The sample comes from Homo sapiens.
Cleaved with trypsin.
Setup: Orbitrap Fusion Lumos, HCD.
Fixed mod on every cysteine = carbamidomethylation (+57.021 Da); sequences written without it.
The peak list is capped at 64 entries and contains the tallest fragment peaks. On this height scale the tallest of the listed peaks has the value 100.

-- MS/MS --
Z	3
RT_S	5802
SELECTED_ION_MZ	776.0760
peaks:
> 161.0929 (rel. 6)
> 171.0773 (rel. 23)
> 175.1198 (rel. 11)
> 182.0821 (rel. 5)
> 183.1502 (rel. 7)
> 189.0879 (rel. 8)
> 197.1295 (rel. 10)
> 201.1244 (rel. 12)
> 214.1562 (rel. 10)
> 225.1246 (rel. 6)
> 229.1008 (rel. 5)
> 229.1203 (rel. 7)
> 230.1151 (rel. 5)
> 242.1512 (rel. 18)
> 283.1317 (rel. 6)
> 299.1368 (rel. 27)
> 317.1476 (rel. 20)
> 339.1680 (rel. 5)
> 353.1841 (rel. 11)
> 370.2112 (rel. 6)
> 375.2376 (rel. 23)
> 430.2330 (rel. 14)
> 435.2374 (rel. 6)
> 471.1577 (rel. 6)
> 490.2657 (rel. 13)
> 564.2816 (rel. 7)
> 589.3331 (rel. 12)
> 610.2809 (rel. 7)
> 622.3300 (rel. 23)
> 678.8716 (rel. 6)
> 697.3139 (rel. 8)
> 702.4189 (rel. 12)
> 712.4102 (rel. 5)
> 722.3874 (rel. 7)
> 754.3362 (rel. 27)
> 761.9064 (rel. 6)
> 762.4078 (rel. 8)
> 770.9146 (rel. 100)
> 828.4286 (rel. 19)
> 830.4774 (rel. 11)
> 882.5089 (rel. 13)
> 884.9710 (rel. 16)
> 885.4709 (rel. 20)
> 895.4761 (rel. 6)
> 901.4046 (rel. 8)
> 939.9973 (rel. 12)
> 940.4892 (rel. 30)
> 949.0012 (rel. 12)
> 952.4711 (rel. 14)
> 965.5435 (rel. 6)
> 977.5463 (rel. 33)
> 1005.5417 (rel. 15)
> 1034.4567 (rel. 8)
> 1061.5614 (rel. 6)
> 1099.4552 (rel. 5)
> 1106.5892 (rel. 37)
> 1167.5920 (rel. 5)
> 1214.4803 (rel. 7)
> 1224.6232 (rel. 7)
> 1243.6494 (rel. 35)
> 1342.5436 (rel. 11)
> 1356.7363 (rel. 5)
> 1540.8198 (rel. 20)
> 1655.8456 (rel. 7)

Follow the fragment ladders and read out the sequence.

With m/z 776.0760 and charge 3+, the precursor has a neutral mass of 2325.206 Da.

Reading from the C-terminal end, the y series starts at water plus a proton (19.018):
y1 175.1198: +156.1020 = R
y3 375.2376: +200.1178 = maybe L/I + S, or T + V; order not shown
y4 490.2657: +115.0281 = D
y5 589.3331: +99.0674 = V
y6 702.4189: +113.0858 = L/I
y7 830.4774: +128.0585 = Q
y8 977.5463: +147.0689 = F
y9 1106.5892: +129.0429 = E
y10 1243.6494: +137.0602 = H
y11 1356.7363: +113.0869 = L/I
y13 1540.8198: +184.0835 = maybe P + S; order not shown
y14 1655.8456: +115.0258 = D
Beyond the last y ion, up to the whole peptide (MH+): 670.37 = an unassigned stretch

b series read N-terminus first; origin at a proton (1.007):
b2 189.0879: +188.0806 = maybe G + M, or S + T; order not shown
b3 317.1476: +128.0597 = Q
b4 430.2330: +113.0854 = L/I

The complement of y 1655.8456 lies 241.14 from b 430.2330: maybe L/I + Q; order not shown

These steps get as far as [188.0806 Da]QL[241.14 Da]D[184.0835 Da]LHEFQLVD[200.1178 Da]R, leaving the gaps open. Any L could be I.

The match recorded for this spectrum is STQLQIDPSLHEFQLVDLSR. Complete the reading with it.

188.0806 = ST (calculated 188.080)
241.14 = QI (calculated 241.143)
184.0835 = PS (calculated 184.085)
200.1178 = LS (calculated 200.116)
Its calculated mass is 2325.196 Da, and the precursor gives 2325.206.

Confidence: 0.99
What each peak is:
y1	175.12
y3	375.24
y4	490.27
y5	589.33
y6	702.42
y7	830.48
y8	977.55
y9	1106.59
y10	1243.65
y10^2	622.33
y11	1356.74
y11^2	678.87
y12^2	722.39
y13	1540.82
y13^2	770.91
y14	1655.85
y14^2	828.43
y15^2	884.97
y16^2	949.00
y17^2	1005.54
b2	189.09
b3	317.15
b4	430.23
y13-H2O^2	761.91
y13-NH3^2	762.41
y16-H2O^2	940.00
y16-NH3^2	940.49
b2-H2O	171.08
b3-H2O	299.14
b9-H2O	952.47
a2	161.09
internal-SL	201.12
internal-QL-CO	214.16
internal-ID	229.12
internal-TQ	230.12
internal-QL	242.15
internal-QLQ	370.21
internal-PSLH	435.24
internal-PSLHE	564.28
y15^2+i	885.47